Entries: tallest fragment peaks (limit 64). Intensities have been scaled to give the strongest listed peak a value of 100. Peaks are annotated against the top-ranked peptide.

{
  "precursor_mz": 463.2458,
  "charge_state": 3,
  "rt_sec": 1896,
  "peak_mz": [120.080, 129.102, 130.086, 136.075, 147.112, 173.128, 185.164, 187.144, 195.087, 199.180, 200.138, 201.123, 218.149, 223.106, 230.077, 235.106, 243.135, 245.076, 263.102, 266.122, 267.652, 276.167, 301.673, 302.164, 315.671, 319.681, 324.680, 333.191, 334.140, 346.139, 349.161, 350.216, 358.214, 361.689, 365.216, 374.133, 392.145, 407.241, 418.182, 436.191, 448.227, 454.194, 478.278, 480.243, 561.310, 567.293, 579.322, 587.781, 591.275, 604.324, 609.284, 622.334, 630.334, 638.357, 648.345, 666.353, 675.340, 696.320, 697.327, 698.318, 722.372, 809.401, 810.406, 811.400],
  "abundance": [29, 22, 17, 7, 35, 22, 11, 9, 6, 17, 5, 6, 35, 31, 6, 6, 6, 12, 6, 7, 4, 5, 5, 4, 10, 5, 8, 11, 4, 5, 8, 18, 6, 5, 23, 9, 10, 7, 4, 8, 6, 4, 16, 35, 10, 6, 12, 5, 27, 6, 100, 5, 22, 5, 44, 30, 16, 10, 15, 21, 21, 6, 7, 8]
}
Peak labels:
y5 609.28
b7-H2O 648.35
y2 218.15
y4 480.24
y1 147.11
b7 666.35
imm F 120.08
y5-H2O 591.28
y3 365.22
y1-H2O 129.10
y6 722.37
b3 350.22
y1-NH3 130.09
b5 478.28
b6 579.32
int. ED 245.08
a2 185.16
b6-H2O 561.31
int. EDF 392.15
int. EDF-H2O 374.13
int. HGA 266.12
b4 407.24
int. IE 243.14
int. DF 263.10
y2-NH3 201.12
int. HG 195.09
int. DF-CO 235.11
y7 809.40
y6++ 361.69
y2-H2O 200.14
a7 638.36
int. DFA 334.14
ID: LVHGATSIEDFAK
ID confidence: very high, 99%
Modified residues: none
Mass error: +0.9 ppm
Share of listed intensity explained: 66%
Bond coverage: 10 of 12
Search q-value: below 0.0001
Protein: Vacuolar protein sorting-associated protein 28 homolog (vps-28, Q9NA26)
Position in protein: 71-83
Protein's organism: Caenorhabditis elegans
Observed mass: 1386.716 Da
Order taken from the database: L1-H3

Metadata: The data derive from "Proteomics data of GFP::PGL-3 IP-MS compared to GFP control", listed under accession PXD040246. The sample material stems from Caenorhabditis elegans. Immunoprecipitation-mass spectrometry was used to identify protein components of PGL granules in heat-stressed Caenorhabditis elegans embryos. GFP::PGL-3 was pulled down with GFP-Trap beads from extracts of embryos grown at 26 °C and compared with a GFP-only control pull-down. Sample conditions: material: embryos; treatment: heat stress (26 °C); extract: GFP-Trap immunoprecipitation. Enzyme used for proteolysis: trypsin. For these measurements the instrument was Orbitrap Exploris 480 and fragmentation was done by HCD.